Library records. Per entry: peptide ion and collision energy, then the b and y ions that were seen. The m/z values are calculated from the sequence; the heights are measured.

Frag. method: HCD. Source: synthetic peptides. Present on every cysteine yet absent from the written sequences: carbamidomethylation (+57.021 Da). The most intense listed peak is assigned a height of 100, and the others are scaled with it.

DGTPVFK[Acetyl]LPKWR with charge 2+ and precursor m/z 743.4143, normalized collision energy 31
(173.056, 3.0) [b2]
(175.119, 6.0) [y1]
(274.103, 7.0) [b3]
(361.198, 3.0) [y2]
(371.156, 2.0) [b4]
(470.225, 3.0) [b5]
(489.293, 2.0) [y3]
(508.806, 18.0) [y7++]
(558.340, 6.0) [y8++]
(586.346, 49.0) [y4]
(606.866, 100.0) [y9++]
(617.293, 2.0) [b6]
(657.390, 7.0) [y10++]
(685.901, 3.0) [y11++]
(699.430, 28.0) [y5]
(787.398, 2.0) [b7]
(869.536, 29.0) [y6]
(900.483, 1.0) [b8]
(1016.604, 57.0) [y7]
(1115.672, 13.0) [y8]
(1212.725, 41.0) [y9]

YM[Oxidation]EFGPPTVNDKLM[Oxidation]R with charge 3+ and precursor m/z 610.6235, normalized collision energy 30
(175.119, 11.0) [y1]
(282.170, 2.0) [y4++]
(311.106, 50.0) [b2]
(322.154, 5.0) [y2]
(396.705, 7.0) [y6++]
(435.238, 8.0) [y3]
(440.149, 27.0) [b3]
(446.239, 6.0) [y7++]
(496.763, 1.0) [y8++]
(545.290, 14.0) [y9++]
(563.333, 14.0) [y4]
(587.217, 4.0) [b4]
(593.816, 100.0) [y10++]
(622.327, 90.0) [y11++]
(644.238, 7.0) [b5]
(695.861, 45.0) [y12++]
(760.382, 55.0) [y13++]
(792.403, 29.0) [y6]
(833.900, 9.0) [y14++]
(891.472, 11.0) [y7]
(992.519, 11.0) [y8]
(1089.572, 29.0) [y9]
(1186.625, 2.0) [y10]
(1243.646, 2.0) [y11]

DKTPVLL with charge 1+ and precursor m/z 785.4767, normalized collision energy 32
(244.129, 20.0) [b2]
(245.186, 30.0) [y2]
(345.177, 27.0) [b3]
(441.307, 100.0) [y4]
(541.298, 12.0) [b5]
(542.355, 12.0) [y5]
(654.382, 20.0) [b6]

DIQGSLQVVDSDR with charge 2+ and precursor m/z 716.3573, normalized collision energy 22
(175.119, 3.0) [y1]
(229.118, 17.0) [b2]
(357.177, 25.0) [b3]
(377.178, 9.0) [y3]
(414.198, 9.0) [b4]
(492.205, 29.0) [y4]
(501.230, 12.0) [b5]
(591.273, 28.0) [y5]
(602.302, 100.0) [y11++]
(614.314, 8.0) [b6]
(658.844, 4.0) [y12++]
(690.342, 29.0) [y6]
(742.373, 11.0) [b7]
(818.400, 38.0) [y7]
(841.441, 14.0) [b8]
(931.484, 24.0) [y8]
(940.510, 13.0) [b9]
(1018.516, 14.0) [y9]
(1055.537, 3.0) [b10]
(1075.538, 62.0) [y10]
(1203.596, 13.0) [y11]

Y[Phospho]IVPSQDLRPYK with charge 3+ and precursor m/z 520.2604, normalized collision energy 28
(147.113, 2.0) [y1]
(338.711, 2.0) [y5++]
(357.121, 21.0) [b2]
(407.229, 2.0) [y3]
(456.189, 3.0) [b3]
(460.253, 1.0) [y7++]
(503.769, 6.0) [y8++]
(552.296, 100.0) [y9++]
(563.330, 1.0) [y4]
(601.830, 33.0) [y10++]
(676.414, 5.0) [y5]
(791.441, 4.0) [y6]
(919.500, 5.0) [y7]
(1006.532, 9.0) [y8]